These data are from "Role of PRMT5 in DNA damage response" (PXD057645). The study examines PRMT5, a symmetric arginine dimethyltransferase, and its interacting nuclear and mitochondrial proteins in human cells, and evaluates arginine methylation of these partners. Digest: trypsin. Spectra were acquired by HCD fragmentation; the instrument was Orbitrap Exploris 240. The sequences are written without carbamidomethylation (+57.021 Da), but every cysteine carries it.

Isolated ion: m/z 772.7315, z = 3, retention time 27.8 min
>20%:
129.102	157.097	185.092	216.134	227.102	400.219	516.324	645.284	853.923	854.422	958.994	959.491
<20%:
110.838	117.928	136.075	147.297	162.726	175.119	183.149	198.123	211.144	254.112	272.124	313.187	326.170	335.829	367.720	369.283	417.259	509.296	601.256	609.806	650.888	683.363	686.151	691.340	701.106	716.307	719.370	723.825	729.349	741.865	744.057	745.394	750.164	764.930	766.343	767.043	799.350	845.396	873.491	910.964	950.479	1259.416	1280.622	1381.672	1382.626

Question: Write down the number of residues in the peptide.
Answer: Residue count: 20.

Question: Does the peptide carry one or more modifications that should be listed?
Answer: No, there is none to report.

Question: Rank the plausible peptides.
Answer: SPSKPLPEVTDEYKNDVKNR, very high

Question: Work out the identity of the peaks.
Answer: 175.119 y_1 +R; 417.259 y_3 +KN; 516.324 y_4 +V; 745.394 y_6 +ND; 873.491 y_7 +K; 1381.672 y_11; 691.340 y_11++; 853.923 y_14++ +PEV; 958.994 y_16++ +PL; 185.092 b_2 +SP; 272.124 b_3 +S; 400.219 b_4 +K; 1280.622 b_12; 950.479 b_17++; 845.396 y_14-NH3++; 254.112 b_3-H2O; 157.097 a_2; 313.187 internal PSK; 326.170 internal PEV; 136.075 imm Y; 854.422 y_14++ iso1; 959.491 y_16++ iso1

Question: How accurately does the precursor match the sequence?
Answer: Calculated m/z: 772.7325; error: -1.3 ppm.

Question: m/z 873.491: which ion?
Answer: m/z 873.491 is assigned as y_7, that is, the last 7 residues (KNDVKNR), charge 1+.